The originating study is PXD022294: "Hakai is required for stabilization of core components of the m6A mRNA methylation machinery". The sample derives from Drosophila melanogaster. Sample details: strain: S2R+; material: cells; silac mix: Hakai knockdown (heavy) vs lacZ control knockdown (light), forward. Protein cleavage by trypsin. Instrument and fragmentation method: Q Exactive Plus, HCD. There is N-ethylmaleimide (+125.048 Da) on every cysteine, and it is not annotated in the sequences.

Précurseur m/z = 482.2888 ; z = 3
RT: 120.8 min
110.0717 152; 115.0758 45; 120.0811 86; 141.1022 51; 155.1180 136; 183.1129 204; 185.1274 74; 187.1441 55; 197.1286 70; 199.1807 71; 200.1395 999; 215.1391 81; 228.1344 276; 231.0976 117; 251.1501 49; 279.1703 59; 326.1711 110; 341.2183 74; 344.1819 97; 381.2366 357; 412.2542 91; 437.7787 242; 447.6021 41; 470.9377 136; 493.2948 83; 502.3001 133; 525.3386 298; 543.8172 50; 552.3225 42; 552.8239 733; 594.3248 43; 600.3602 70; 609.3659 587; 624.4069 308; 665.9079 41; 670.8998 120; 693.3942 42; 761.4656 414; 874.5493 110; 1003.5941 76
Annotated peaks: 200.14 [a2], 552.82 [y9^2+], 609.37 [y10^2+], 761.47 [y6], 381.24 [y6^2+], 624.41 [y5], 525.34 [y4], 228.13 [b2], 437.78 [y7^2+], 110.07 [H immonium], 502.30 [y8^2+], 231.10 [internal-TE], 326.17 [internal-ITE-H2O], 874.55 [y7], 344.18 [internal-ITE], 412.25 [y3], 493.29 [y8-H2O^2+], 215.14 [internal-IT], 1003.59 [y8], 185.13 [y1], 341.22 [b3], 197.13 [internal-IT-H2O], 600.36 [y10-H2O^2+], 187.14 [internal-IT-CO], 543.82 [y9-H2O^2+], 251.15 [internal-IH], 665.91 [y11^2+]
Plausible peptides:
* NLITEIHVLNLR(+10.01) (99%)
PTMs: a heavy SILAC label on R12 | Molecular formula: C58[13C]6H111N15[15N]4O18 | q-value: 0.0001 | From protein: Gamma-tubulin complex component 4 homolog (Grip75, Q9VKU7) | Protein's organism: Drosophila melanogaster | Precursor neutral mass: 1443.845 Da